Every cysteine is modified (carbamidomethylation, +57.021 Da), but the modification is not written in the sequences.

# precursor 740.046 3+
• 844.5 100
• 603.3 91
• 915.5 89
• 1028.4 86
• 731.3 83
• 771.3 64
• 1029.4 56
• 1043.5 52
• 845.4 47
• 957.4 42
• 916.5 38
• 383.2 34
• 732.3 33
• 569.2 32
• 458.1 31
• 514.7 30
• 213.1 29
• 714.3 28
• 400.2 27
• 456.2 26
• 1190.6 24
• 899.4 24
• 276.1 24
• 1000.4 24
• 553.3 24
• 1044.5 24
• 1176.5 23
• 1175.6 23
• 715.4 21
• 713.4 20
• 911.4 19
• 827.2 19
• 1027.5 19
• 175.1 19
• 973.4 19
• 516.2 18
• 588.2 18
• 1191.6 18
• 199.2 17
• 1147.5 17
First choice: SDVRPTDWAFQALQSLVER
Probability: 99%
Modifications: none | Matched intensity: 74% | Bond coverage: 11 of 18 | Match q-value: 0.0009 | Measured neutral mass: 2217.116 Da | Peptide ends: one end was not made by the enzyme | Order taken from the database: S1-R4, P5-D7, L16-E18
Peak identities: 175.1 (y1); 458.1 (b4); 514.7 (b9 2+); 516.2 (y4); 588.2 (b10 2+); 603.3 (y5); 713.4 (y6-H2O); 714.3 (y6-NH3); 731.3 (y6); 732.3 (y6 iso1); 771.3 (b7); 844.5 (y7); 845.4 (y7 iso1); 899.4 (b16-H2O 2+); 915.5 (y8); 916.5 (y8 iso1); 957.4 (b8); 1028.4 (b9); 1029.4 (b9 iso1); 1043.5 (y9); 1044.5 (y9 iso1); 1175.6 (b10); 1190.6 (y10); 1191.6 (y10 iso1)

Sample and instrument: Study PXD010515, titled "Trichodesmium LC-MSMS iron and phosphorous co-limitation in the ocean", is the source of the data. The sample material stems from Trichodesmium erythraeum IMS101. Sample details: strain: IMS101. The peptides come from proteins digested with trypsin. Mass spectrometer used: Orbitrap Fusion. The fragment scans are low resolution (about ±0.5 m/z).